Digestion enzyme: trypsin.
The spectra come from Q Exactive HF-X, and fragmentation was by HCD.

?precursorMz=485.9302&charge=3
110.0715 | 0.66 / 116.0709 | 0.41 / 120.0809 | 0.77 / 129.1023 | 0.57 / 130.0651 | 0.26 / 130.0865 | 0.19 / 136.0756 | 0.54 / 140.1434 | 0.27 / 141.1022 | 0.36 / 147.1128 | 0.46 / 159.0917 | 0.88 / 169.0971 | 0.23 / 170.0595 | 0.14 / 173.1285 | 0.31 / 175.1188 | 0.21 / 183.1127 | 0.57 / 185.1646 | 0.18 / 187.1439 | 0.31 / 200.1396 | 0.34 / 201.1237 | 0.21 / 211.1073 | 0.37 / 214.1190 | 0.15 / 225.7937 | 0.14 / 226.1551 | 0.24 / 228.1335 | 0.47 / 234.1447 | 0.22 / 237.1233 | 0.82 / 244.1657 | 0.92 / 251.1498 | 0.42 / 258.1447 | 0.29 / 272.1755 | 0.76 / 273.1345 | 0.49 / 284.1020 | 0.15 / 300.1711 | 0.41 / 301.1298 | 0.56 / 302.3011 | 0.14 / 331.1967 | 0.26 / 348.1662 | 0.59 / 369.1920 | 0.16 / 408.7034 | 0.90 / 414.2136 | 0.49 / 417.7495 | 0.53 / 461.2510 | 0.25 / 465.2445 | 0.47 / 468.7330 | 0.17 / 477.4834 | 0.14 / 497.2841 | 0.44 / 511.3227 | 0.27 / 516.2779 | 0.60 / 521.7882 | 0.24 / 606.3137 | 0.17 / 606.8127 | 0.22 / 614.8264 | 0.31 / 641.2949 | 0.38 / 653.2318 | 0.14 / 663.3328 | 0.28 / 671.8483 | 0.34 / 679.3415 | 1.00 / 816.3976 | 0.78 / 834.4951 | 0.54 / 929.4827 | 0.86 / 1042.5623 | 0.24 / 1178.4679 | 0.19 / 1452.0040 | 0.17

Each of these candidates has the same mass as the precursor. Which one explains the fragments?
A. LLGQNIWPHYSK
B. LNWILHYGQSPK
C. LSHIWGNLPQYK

Answer: B

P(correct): 99%
Peak identities: 147.1128 = y1 +K, 244.1657 = y2 +P, 331.1967 = y3 +S, 516.2779 = y5 +GQ, 679.3415 = y6 +Y, 816.3976 = y7 +H, 408.7034 = y7++, 929.4827 = y8 +L, 465.2445 = y8++, 1042.5623 = y9 +I, 521.7882 = y9++, 614.8264 = y10++ +W, 671.8483 = y11++ +N, 228.1335 = b2 +LN, 414.2136 = b3 +W, 606.8127 = b10++, 129.1023 = y1-H2O, 130.0865 = y1-NH3, 226.1551 = y2-H2O, 606.3137 = y10-NH3++, 663.3328 = y11-NH3++, 211.1073 = b2-NH3, 200.1396 = a2, 251.1498 = int. LH, 272.1755 = int. WI-CO, 273.1345 = int. NW-CO, 300.1711 = int. WI, 301.1298 = int. NW, 110.0715 = imm(H), 136.0756 = imm(Y), 159.0917 = imm(W)